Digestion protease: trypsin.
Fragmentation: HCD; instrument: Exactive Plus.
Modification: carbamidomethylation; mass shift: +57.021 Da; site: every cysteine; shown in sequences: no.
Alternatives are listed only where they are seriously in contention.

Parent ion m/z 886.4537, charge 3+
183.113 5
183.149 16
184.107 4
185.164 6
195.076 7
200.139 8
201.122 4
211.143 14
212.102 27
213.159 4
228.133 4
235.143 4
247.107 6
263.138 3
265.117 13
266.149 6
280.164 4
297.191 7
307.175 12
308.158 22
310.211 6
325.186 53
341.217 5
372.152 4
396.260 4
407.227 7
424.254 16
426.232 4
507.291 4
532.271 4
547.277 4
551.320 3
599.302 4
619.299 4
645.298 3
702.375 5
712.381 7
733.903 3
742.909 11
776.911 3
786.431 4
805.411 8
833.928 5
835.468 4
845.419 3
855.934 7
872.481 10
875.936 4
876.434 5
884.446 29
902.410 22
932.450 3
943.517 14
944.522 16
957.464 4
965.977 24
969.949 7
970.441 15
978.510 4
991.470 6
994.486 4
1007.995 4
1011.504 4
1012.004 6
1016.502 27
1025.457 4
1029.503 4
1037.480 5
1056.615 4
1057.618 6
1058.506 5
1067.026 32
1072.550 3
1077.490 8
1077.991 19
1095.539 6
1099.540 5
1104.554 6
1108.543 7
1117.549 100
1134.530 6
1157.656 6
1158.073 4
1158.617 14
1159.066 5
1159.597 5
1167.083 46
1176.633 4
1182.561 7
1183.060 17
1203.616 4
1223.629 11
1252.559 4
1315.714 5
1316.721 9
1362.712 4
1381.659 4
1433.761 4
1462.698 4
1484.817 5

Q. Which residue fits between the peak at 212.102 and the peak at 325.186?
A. The spacing comes out at 113.084. That corresponds to leucine or isoleucine (L/I), residue mass 113.084.

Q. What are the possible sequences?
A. NPLVTTTYGTGELIHQALEAGCRR
Est. probability: 0.99
Other candidates: n/a

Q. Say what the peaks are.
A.
ion	m/z
internal VT-H2O	183.113
internal PL-CO	183.149
a2	184.107
internal LV-CO	185.164
b2-NH3	195.076
internal VT	201.122
internal PL	211.143
b2	212.102
internal LV	213.159
internal TY-H2O	247.107
internal TY	265.117
a3	297.191
b3-H2O	307.175
b3-NH3	308.158
internal PLV	310.211
b3	325.186
a4	396.260
b4-NH3	407.227
b4	424.254
b5-H2O	507.291
y10++	599.302
y12++	712.381
y14++	805.411
y15++	855.934
y16-NH3++	875.936
y16-NH3++ isotope	876.434
y16++	884.446
y17-NH3++	957.464
y17++	965.977
y18-NH3++	1007.995
b19-NH3++	1011.504
b19-NH3++ isotope	1012.004
y18++	1016.502
y19-NH3++	1058.506
y19++	1067.026
y20-H2O++	1108.543
y20++	1117.549
y21-H2O++	1158.073
y21++	1167.083
y22++	1223.629

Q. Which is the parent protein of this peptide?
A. Glycerate kinase (Moth_0404, Q2RLF1), residues 106 to 129; number of other genes with the same peptide: 1.

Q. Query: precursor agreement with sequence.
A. The theoretical value, m/z 886.4537, yields a relative error of +0.1 ppm.

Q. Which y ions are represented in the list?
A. y10, y12, y14, y15, y16, y17, y18, y19, y20, y21 and y22.

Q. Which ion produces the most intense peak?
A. At m/z 1117.549 the ion is y20++, which denotes the last 20 residues (TTTYGTGELIHQALEAGCRR), charge 2+.